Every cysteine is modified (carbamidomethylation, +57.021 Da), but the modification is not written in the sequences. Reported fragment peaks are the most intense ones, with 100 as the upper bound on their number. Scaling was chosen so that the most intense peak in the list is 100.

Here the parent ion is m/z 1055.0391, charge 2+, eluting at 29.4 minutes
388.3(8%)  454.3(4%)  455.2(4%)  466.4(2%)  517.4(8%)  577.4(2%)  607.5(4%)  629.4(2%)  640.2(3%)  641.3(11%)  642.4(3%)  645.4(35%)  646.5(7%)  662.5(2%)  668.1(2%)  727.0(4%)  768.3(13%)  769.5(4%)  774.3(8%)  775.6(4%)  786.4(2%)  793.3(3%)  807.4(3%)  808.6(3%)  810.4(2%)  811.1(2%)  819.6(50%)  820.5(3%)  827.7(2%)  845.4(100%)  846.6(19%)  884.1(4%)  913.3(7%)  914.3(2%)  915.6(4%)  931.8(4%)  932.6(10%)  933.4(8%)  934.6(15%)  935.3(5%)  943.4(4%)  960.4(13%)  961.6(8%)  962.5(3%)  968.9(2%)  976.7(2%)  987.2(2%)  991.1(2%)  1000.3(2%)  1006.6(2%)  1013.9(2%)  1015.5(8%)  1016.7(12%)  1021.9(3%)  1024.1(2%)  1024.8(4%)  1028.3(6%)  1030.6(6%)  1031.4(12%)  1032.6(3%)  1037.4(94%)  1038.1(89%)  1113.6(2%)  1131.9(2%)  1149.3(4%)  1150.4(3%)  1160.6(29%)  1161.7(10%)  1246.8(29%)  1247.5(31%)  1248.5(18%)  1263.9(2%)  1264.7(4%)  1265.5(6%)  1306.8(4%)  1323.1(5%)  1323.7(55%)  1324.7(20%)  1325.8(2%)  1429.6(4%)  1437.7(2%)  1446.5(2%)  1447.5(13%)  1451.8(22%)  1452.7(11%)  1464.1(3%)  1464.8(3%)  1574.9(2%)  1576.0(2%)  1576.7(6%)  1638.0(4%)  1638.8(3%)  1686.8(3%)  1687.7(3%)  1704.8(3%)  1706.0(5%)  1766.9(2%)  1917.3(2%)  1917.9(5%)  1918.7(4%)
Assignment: QLTEWKYVTDAEKENVR
Match confidence: 0.99
Modified residues: none | Formula: C93H145N25O31 | Calculated monoisotopic mass: 2108.0538 Da | Error: +4.7 ppm | Matched intensity: 56% | Observed mass: 2108.064 Da | Stretches of unproven order: V8-T9, A11-E12, N15-R17
Explained peaks:
  845.4 y7
  1323.7 y11
  819.6 y13++
  645.4 y5
  1247.5 b10-NH3
  1160.6 y10
  1451.8 y12
  1324.7 y11 iso1
  846.6 y7 iso1
  1248.5 b10-NH3 iso1
  934.6 y15++
  1447.5 b12-NH3
  960.4 y8
  768.3 b6-H2O
  641.3 b5-NH3
  1452.7 y12 iso1
  932.6 b7-NH3
  1161.7 y10 iso1
  517.4 y4
  388.3 y3
  646.5 y5 iso1
  1030.6 b8-H2O
  1917.9 b16-NH3
  1918.7 b16-NH3 iso1
  455.2 b4-NH3
  884.1 y14++
  454.3 b4-H2O
  943.4 y8-NH3
  1264.7 b10
  642.4 b5-NH3 iso1
  1704.8 b14-NH3
  1464.8 b12
  1576.0 b13-H2O iso1
  991.1 y16++
  786.4 b6
  1766.9 y14
  1574.9 b13-H2O

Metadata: The sample analysed here came from Trypanosoma brucei. Experimental condition: material: cell lysate; treatment: affinity pull-down with TbUMSBP2 bait; extract: high-salt eluate, SDS-PAGE gel band, tryptic digest. The protease used was trypsin. Instrument and fragmentation method: LTQ Orbitrap, CID. Expect fragment mass errors of up to 0.5 m/z.